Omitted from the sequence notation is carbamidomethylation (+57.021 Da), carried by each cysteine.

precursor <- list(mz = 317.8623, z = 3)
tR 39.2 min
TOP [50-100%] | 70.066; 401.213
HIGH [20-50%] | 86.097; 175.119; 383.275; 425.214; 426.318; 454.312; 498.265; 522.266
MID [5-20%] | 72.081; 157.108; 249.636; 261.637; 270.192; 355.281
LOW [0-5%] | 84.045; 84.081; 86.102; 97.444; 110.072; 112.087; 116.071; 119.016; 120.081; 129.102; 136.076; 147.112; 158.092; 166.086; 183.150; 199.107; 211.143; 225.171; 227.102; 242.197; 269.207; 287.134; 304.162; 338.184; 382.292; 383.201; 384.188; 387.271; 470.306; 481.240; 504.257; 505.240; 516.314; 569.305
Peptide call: RIIAPPER, very strong
Mods: none | Monoisotopic mass: 950.5661 Da | Explained intensity: 78% | Bonds covered: 6 of 7 | Protein: Capping protein inhibiting regulator of actin like (Cracdl, E9Q3M9) | Species: Mus musculus | Measured neutral mass: 950.565 Da
Fragment assignments:
* 175.119 = y1
* 304.162 = y2
* 401.213 = y3
* 498.265 = y4
* 249.636 = y4^2
* 569.305 = y5
* 270.192 = b2
* 383.275 = b3
* 454.312 = b4
* 157.108 = y1-H2O
* 158.092 = y1-NH3
* 287.134 = y2-NH3
* 383.201 = y3-H2O
* 384.188 = y3-NH3
* 481.240 = y4-NH3
* 242.197 = a2
* 355.281 = a3
* 426.318 = a4
* 199.107 = internal-PE-CO
* 227.102 = internal-PE
* 70.066 = imm(P)
* 84.045 = imm(E-H2O)
* 86.097 = imm(L/I)
* 112.087 = imm(R-NH3)

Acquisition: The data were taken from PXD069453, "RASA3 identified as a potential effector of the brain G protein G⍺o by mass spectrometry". Taxon: Mus musculus. Protease used: trypsin. Acquisition: HCD on Q Exactive Plus.